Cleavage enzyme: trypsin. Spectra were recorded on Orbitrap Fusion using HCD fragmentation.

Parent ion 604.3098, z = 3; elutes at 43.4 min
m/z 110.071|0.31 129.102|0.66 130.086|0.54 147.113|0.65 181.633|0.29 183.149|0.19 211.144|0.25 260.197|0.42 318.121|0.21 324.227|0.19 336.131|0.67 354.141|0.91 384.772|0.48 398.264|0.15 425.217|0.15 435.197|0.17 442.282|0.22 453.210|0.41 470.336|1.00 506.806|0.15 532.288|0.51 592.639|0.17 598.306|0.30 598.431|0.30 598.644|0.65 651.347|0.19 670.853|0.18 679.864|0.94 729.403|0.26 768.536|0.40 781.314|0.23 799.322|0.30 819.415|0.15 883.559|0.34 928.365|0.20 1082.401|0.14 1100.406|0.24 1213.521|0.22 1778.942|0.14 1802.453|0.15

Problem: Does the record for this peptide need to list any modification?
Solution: Yes, the peptide has deamidation on N10.

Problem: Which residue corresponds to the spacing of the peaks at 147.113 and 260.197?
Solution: The gap comes to 113.084. The residue that fits is leucine or isoleucine (L/I), residue mass 113.084.

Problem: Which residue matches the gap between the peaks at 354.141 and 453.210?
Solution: With a residue mass of 99.068, valine (V) matches the gap of 99.069.

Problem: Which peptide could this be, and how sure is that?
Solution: ESHVGSSDEN[+0.9840]GLKPILK
Confidence: 0.99
Runners-up: none in contention

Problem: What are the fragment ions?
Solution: 147.113: y1+ | 260.197: y2+ | 470.336: y4+ | 598.431: y5+ | 768.536: y7+ | 384.772: y7++ | 883.559: y8+ | 442.282: y8++ | 506.806: y9++ | 651.347: y12++ | 679.864: y13++ | 729.403: y14++ | 532.288: y15+++ | 354.141: b3+ | 453.210: b4+ | 799.322: b8+ | 928.365: b9+ | 1100.406: b11+ | 129.102: y1-H2O+ | 130.086: y1-NH3+ | 670.853: y13-H2O++ | 336.131: b3-H2O+ | 435.197: b4-H2O+ | 781.314: b8-H2O+ | 1082.401: b11-H2O+ | 425.217: a4+ | 598.306: prec-H2O+++ | 598.644: prec-NH3+++ | 183.149: internal PI-CO | 211.144: internal PI | 324.227: internal PIL | 110.071: Imm-H